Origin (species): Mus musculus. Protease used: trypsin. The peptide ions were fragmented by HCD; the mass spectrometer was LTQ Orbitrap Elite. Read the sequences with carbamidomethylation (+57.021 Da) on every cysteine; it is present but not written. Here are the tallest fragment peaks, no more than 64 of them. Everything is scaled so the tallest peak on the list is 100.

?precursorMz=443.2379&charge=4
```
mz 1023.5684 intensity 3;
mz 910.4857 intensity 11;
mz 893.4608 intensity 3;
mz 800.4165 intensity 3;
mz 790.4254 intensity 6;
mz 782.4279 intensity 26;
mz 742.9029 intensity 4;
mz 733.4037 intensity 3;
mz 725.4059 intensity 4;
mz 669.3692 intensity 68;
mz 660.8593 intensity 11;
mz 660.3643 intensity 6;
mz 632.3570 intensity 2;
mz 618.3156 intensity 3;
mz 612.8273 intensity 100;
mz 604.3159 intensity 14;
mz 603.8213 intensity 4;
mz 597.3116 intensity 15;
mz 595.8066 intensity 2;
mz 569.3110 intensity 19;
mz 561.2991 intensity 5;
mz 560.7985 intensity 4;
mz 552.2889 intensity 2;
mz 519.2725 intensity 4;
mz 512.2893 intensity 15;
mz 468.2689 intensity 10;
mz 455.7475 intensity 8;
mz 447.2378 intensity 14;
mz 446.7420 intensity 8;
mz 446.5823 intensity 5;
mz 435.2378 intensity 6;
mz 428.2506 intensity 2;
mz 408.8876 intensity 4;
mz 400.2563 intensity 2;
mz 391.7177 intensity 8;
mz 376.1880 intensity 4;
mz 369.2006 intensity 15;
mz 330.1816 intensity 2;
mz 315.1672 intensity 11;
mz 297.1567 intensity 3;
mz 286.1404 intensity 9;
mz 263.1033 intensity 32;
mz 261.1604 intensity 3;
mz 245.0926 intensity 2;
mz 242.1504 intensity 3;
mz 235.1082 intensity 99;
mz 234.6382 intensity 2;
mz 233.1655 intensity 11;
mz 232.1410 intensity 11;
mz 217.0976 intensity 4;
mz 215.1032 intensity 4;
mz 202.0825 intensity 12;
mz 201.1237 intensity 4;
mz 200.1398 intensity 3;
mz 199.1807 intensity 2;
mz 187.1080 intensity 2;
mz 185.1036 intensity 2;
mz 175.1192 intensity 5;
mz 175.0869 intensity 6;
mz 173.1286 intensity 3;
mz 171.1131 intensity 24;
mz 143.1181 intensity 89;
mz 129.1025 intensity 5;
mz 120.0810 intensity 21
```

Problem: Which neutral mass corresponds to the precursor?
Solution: M = (m/z − 1.00728) × 4 = 1768.922 Da.

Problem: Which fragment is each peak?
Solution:
m/z 175.1192: y(1) +R
m/z 232.1410: y(2) +G
m/z 369.2006: y(3) +H
m/z 185.1036: y(3)++
m/z 468.2689: y(4) +V
m/z 234.6382: y(4)++
m/z 597.3116: y(5) +E
m/z 725.4059: y(6) +K
m/z 782.4279: y(7) +G
m/z 391.7177: y(7)++
m/z 910.4857: y(8) +Q
m/z 455.7475: y(8)++
m/z 1023.5684: y(9) +L
m/z 512.2893: y(9)++
m/z 569.3110: y(10)++ +N
m/z 612.8273: y(11)++ +S
m/z 408.8876: y(11)+++
m/z 669.3692: y(12)++ +L
m/z 446.5823: y(12)+++
m/z 742.9029: y(13)++ +F
m/z 800.4165: y(14)++ +D
m/z 171.1131: b(2) +AV
m/z 286.1404: b(3) +D
m/z 893.4608: y(8)-NH3
m/z 446.7420: y(8)-H2O++
m/z 447.2378: y(8)-NH3++
m/z 560.7985: y(10)-NH3++
m/z 603.8213: y(11)-H2O++
m/z 604.3159: y(11)-NH3++
m/z 660.3643: y(12)-H2O++
m/z 660.8593: y(12)-NH3++
m/z 143.1181: a(2)
m/z 173.1286: int(LS-CO)
m/z 187.1080: int(VD-CO)
m/z 201.1237: int(LS)
m/z 202.0825: int(SN)
m/z 215.1032: int(VD)
m/z 233.1655: int(FL-CO)
m/z 235.1082: int(DF-CO)
m/z 242.1504: int(LQ)
m/z 261.1604: int(FL)
m/z 263.1033: int(DF)
m/z 297.1567: int(LSN-H2O)
m/z 315.1672: int(LSN)
m/z 376.1880: int(DFL)
m/z 428.2506: int(LSNL)
m/z 120.0810: imm(F)
m/z 561.2991: y(10)-NH3++ isotope

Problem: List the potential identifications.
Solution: AVDFLSNLQGKEVHGR [0.99]

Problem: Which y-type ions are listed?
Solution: y1, y2, y3, y4, y5, y6, y7, y8, y9, y10, y11, y12, y13 and y14.

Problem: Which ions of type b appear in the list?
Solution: b2 and b3.